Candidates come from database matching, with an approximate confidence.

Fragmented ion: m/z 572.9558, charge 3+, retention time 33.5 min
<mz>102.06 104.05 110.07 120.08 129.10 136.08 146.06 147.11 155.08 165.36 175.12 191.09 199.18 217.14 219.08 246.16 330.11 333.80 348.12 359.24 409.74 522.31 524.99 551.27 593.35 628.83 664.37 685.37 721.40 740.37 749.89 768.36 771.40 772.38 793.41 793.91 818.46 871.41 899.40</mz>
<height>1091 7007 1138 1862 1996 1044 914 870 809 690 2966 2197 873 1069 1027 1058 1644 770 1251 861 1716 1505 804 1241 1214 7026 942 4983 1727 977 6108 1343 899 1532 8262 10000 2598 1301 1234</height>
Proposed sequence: no confident match

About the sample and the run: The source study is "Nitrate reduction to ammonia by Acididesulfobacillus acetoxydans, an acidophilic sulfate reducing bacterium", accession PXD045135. Species: Acididesulfobacillus acetoxydans. Conditions of this sample: strain: DSM 29876; material: cells; medium: anoxic basal medium with glycerol and yeast extract; time: mid-exponential phase; treatment: nitrate as electron acceptor (20 mM nitrate). Protease: trypsin. Fragmentation was carried out by HCD, with Orbitrap Exploris 480 as the instrument.